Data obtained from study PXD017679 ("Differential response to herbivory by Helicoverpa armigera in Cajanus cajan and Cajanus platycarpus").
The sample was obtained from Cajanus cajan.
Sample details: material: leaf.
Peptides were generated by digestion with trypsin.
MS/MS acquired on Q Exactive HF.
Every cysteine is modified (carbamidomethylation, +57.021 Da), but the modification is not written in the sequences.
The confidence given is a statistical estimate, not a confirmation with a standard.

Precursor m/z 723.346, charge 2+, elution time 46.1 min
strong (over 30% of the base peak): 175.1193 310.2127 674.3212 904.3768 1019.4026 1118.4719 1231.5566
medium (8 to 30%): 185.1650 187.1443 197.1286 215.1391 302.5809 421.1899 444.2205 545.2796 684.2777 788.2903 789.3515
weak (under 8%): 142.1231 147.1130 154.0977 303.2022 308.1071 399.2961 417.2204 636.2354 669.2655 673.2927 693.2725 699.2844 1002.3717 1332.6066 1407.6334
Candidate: ITLVDDDEGAGGQR
P(correct): 0.99
PTMs: none
Calculated monoisotopic mass: 1444.6794 Da
Backbone bonds with an ion: 10 of 13
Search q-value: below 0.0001
Source protein: Protein argonaute (KK1_016195, A0A151T3S6)
Species: Cajanus cajan
Peak assignments: 175.1193 = y1, 417.2204 = y4, 545.2796 = y6, 674.3212 = y7, 789.3515 = y8, 904.3768 = y9, 1019.4026 = y10, 1118.4719 = y11, 1231.5566 = y12, 1332.6066 = y13, 215.1391 = b2, 1002.3717 = y10-NH3, 197.1286 = b2-H2O, 310.2127 = b3-H2O, 187.1443 = a2